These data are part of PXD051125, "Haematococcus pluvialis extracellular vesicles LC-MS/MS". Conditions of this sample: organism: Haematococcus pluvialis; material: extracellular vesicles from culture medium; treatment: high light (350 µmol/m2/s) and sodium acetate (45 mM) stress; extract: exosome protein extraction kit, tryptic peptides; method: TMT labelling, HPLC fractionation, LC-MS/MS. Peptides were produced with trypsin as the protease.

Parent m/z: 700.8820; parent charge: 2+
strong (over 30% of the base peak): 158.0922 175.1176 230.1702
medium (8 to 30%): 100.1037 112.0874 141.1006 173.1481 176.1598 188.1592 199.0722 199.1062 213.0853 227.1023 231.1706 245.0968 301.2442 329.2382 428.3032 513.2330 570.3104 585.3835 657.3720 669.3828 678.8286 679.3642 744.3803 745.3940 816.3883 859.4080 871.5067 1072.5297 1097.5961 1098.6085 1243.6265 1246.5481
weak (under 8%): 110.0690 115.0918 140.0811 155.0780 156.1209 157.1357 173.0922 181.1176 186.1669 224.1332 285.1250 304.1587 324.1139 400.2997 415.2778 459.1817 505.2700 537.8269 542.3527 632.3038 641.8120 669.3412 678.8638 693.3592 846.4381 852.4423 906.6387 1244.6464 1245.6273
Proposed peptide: [+229.1629]-VVNDLTPEER (99%)
Modifications: a TMT 6/10/11-plex tag on the N-terminus | Elemental formula: C57[13C]4H102N15[15N]O21 | Precursor mass error: -1.1 ppm | Matched intensity: 52%
Assignments:
* 112.09 = immonium R-NH3
* 158.09 = y1-NH3
* 175.12 = y1
* 230.17 = whole tag
* 301.24 = a1
* 304.16 = y2
* 329.24 = b1
* 428.30 = b2
* 513.23 = y4-NH3
* 542.35 = b3
* 657.37 = b4
* 744.38 = y6
* 859.41 = y7
* 871.51 = b6
* 1072.53 = y9
* 1097.60 = b8
* 1098.61 = b8 13C